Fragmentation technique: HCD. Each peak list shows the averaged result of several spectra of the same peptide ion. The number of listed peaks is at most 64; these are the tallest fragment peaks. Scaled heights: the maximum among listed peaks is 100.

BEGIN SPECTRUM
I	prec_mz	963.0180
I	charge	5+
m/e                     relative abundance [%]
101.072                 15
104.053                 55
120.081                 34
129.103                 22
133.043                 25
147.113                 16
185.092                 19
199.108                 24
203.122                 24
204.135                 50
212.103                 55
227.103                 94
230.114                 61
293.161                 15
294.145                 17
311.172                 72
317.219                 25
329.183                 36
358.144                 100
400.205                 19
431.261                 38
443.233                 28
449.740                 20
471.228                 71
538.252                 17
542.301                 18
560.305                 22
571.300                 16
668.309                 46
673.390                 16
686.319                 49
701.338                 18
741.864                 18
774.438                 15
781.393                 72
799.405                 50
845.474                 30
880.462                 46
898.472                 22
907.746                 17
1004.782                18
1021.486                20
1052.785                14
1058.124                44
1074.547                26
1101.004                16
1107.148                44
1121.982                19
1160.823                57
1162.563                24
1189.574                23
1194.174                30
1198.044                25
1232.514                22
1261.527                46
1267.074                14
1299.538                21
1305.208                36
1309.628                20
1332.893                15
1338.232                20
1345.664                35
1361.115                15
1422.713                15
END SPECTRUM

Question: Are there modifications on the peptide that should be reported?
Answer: Yes, list carbamidomethylation on C13, carbamidomethylation on C15, carbamidomethylation on C23 and carbamidomethylation on C27.

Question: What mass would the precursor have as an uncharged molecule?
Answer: It comes to 4810.054 Da, via (m/z − 1.00728) × 5.

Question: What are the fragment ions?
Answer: 147.113 [y1 +K], 204.135 [y2 +G], 317.219 [y3 +L], 431.261 [y4 +N], 560.305 [y5 +E], 673.390 [y6 +L], 774.438 [y7 +T], 845.474 [y8 +A], 1074.547 [y10 +ND], 1189.574 [y11 +D], 1345.664 [y13 +GV], 741.864 [y14^2+ +H], 1101.004 [y20^2+], 1198.044 [y22^2+ +GH], 1004.782 [y27^3+], 1058.124 [y28^3+ +C[Carbamidomethyl]], 1107.148 [y29^3+ +F], 1194.174 [y31^3+ +TC[Carbamidomethyl]], 1232.514 [y32^3+ +D], 1261.527 [y33^3+ +S], 1305.208 [y34^3+ +M], 1338.232 [y35^3+ +V], 230.114 [b2 +QT], 329.183 [b3 +V], 686.319 [b6 +PEM], 799.405 [b7 +I], 898.472 [b8 +V], 129.103 [y1-H2O], 212.103 [b2-H2O], 311.172 [b3-H2O], 538.252 [b5-NH3], 668.309 [b6-H2O], 781.393 [b7-H2O], 880.462 [b8-H2O], 101.072 [a1], 199.108 [PE-CO internal], 227.103 [PE internal], 358.144 [PEM internal], 471.228 [PEMI internal], 701.338 [PEMIVM internal], 104.053 [M immonium], 120.081 [F immonium], 133.043 [C(cam) immonium]

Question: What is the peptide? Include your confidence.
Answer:
- QTVPEMIVMSDTC[Carbamidomethyl]FC[Carbamidomethyl]EYTSHGHC[Carbamidomethyl]GVLC[Carbamidomethyl]EHGVDNDATLENLGK	99%